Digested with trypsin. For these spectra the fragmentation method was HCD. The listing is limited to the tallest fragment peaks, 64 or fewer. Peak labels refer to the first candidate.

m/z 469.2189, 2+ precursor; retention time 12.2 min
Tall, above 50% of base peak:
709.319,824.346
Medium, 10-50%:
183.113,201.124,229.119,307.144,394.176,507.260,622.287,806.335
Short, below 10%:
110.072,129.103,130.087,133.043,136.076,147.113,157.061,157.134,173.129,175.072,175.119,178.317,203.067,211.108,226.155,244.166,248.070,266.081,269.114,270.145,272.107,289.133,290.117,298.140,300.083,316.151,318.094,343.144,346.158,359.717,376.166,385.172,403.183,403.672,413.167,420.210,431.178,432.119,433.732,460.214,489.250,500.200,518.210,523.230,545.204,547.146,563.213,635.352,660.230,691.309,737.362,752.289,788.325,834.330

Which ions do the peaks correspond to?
[(129.103, "y1-H2O"), (130.087, "y1-NH3"), (133.043, "Imm-C(cam)"), (147.113, "y1"), (175.072, "int DS-CO"), (201.124, "a2"), (203.067, "int DS"), (211.108, "b2-H2O"), (229.119, "b2"), (248.070, "int SC(cam)"), (289.133, "y2-H2O"), (290.117, "y2-NH3"), (298.140, "b3-H2O"), (300.083, "int DSD-H2O"), (307.144, "y2"), (316.151, "b3"), (318.094, "int DSD"), (346.158, "y6-H2O 2+"), (376.166, "y3-H2O"), (394.176, "y3"), (403.183, "a4"), (403.672, "y7-H2O 2+"), (413.167, "b4-H2O"), (431.178, "b4"), (460.214, "precursor-H2O 2+"), (489.250, "y4-H2O"), (507.260, "y4"), (622.287, "y5"), (691.309, "y6-H2O"), (709.319, "y6"), (806.335, "y7-H2O"), (824.346, "y7")]

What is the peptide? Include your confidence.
{"LDSDLSC(cam)K": "99%"}